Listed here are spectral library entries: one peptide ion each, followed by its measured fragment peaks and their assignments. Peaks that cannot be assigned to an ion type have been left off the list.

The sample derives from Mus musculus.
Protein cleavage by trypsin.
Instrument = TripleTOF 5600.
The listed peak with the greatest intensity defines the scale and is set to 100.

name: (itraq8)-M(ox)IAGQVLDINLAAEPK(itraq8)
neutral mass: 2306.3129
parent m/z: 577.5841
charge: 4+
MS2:
305.21   22.4 <cleaved tag>
328.19   12.0 <VLD internal>
341.22   5.3 <QVL internal>
343.16   11.9 <DIN internal>
451.32   62.9 <y1>
452.25   10.0 <b1>
501.34   7.0 <b2-CH4SO>
537.33   13.9 <a2>
548.37   100.0 <y2>
565.33   45.4 <b2>
629.39   6.9 <b4-CH4SO>
636.37   7.4 <b3>
675.38   6.7 <b4-H2O>
693.39   17.1 <b4>
748.44   10.9 <y4>
757.45   19.8 <b5-CH4SO>
793.45   6.8 <a5>
821.45   57.5 <b5>
856.52   5.3 <b6-CH4SO>
920.52   28.5 <b6>
1033.61   5.4 <b7>
1148.62   16.3 <b8>
$$$$
Assignment confidence: secure

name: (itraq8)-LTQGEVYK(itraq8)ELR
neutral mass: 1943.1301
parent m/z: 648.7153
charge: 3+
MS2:
136.07   35.7 <immonium Y>
175.12   60.9 <y1>
288.20   100.0 <y2>
390.30   21.8 <a1>
417.25   19.9 <y3>
418.29   91.8 <b1>
501.33   18.6 <b2-H2O>
519.35   16.7 <b2>
704.43   14.1 <b4>
763.93   43.1 <y10^2>
820.47   73.1 <b9-NH3^2>
828.98   17.6 <b9^2>
833.46   38.5 <b5>
932.54   22.3 <b6>
995.59   16.0 <y5-NH3>
1012.61   36.0 <y5>
1111.69   26.7 <y6>
1279.71   15.9 <y8-H2O>
1297.75   49.0 <y8>
1425.79   13.3 <y9>
$$$$
Assignment confidence: secure